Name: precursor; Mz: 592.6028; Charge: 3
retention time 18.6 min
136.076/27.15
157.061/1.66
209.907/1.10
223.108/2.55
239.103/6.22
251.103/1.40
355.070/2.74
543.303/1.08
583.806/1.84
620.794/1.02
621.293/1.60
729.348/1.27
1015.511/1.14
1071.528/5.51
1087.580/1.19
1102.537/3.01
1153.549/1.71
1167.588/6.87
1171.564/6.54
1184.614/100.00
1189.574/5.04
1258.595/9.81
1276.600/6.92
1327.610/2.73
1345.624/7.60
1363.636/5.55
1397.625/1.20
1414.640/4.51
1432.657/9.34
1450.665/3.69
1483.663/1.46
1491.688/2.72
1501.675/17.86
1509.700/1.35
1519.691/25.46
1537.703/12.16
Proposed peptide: KPRNQGGYGGSSSSSSYG (fairly confident, 90%)
Modified residues: none; Chemical formula: C72H110N24O29; Monoisotopic mass: 1774.7871 Da; Mass error: -0.3 ppm; Matched intensity: 46%; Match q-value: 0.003; Order not shown by the fragments: K1-G10, Y17-G18
Fragment assignments: imm. Y at 136.076, internal SY-CO at 223.108, y2 at 239.103, internal SY at 251.103, b10 at 1015.511, b11 at 1102.537, b12-H2O at 1171.564, b12 at 1189.574, b13-H2O at 1258.595, b13 at 1276.600, b14-H2O at 1345.624, b14 at 1363.636, b15-H2O at 1432.657, b15 at 1450.665, a16 at 1509.700, b16-H2O at 1519.691, b16 at 1537.703

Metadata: Derived from Homo sapiens. Conditions of this sample: material: ovarian tumor tissue; clinical group: high-grade serous ovarian carcinoma; extract: MHC class I immunoprecipitated peptides (W6/32). No protease step here; the peptides were measured undigested. The measurements were made on Q Exactive HF.